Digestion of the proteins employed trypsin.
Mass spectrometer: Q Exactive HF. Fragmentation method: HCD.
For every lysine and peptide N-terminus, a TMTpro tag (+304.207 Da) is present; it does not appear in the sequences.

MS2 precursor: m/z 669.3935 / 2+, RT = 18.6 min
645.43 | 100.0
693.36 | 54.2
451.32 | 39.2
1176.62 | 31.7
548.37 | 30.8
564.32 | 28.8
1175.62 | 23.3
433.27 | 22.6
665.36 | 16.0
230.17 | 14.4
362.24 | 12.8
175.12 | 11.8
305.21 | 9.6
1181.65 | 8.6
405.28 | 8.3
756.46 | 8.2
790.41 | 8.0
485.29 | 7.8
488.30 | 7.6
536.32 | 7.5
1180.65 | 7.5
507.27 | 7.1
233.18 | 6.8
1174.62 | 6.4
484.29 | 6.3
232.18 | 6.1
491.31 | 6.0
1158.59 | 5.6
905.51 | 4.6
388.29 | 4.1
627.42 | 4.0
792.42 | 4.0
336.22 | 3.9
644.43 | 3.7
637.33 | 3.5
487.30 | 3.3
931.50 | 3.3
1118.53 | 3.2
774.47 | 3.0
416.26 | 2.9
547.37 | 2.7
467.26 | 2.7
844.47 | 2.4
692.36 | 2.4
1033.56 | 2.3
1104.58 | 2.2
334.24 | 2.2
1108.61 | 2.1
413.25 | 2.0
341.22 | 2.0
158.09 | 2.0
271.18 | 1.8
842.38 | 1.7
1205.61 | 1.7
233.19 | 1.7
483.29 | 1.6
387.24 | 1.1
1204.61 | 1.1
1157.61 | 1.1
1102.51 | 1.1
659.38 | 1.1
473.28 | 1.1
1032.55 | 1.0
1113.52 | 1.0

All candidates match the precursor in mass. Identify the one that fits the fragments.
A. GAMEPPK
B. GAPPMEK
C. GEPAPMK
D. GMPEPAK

A = GAMEPPK. Per candidate, the matched b and y ions number 10 for A, 4 for B, 2 for C and 2 for D.

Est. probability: 99%
Peaks accounted for: [(451.32, "y1"), (548.37, "y2"), (645.43, "y3"), (774.47, "y4"), (905.51, "y5"), (362.24, "b1"), (433.27, "b2"), (564.32, "b3"), (693.36, "b4"), (790.41, "b5"), (627.42, "y3-H2O"), (756.46, "y4-H2O"), (334.24, "a1"), (405.28, "a2"), (536.32, "a3"), (665.36, "a4"), (305.21, "intact tag")]
Probably mixed in: TSGGAGGLGSLR, charge 2, m/z 668.88; its peaks: y1 175.12, y7 659.38, b7 792.42, y10 844.47, y11 931.50